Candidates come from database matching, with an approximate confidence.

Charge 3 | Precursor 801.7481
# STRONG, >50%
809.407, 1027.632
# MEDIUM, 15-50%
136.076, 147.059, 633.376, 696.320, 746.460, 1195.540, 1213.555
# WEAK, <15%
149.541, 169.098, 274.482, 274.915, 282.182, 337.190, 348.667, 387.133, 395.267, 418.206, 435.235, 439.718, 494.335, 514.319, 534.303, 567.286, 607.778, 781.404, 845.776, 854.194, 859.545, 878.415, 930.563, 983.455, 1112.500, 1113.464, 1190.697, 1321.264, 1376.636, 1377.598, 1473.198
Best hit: (tmt)-C(pam)YELC(pam)ETYPALLVVPYR
Match probability: 99%
Chemical formula: C108[13C]4H172N23[15N]O30S2; Backbone bonds with an ion: 13 of 16; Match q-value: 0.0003; Stretches of unproven order: C1-Y2, P15-R17
Peak assignments:
ion	m/z
y3	435.235
y4	534.303
y5	633.376
y6	746.460
y7	859.545
y8	930.563
y9	1027.632
y9++	514.319
y10	1190.697
b2	567.286
b3	696.320
b4	809.407
b5	983.455
b6	1112.500
b7	1213.555
y3-NH3	418.206
b7-H2O	1195.540
internal PA	169.098
internal PAL	282.182
internal PALL	395.267
internal PALLV	494.335
imm Y	136.076

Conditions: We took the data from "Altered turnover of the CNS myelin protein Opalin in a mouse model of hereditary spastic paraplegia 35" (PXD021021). Sample origin: Mus musculus. Experimental condition: material: brain myelin; mixed conditions: wild type and FA2H knockout at 6, 13 and 17 months. The digest was prepared with trypsin. Measurements were performed with LTQ Orbitrap Velos as the instrument. Fragments with a clear isotope pattern were recalculated as singly charged ions.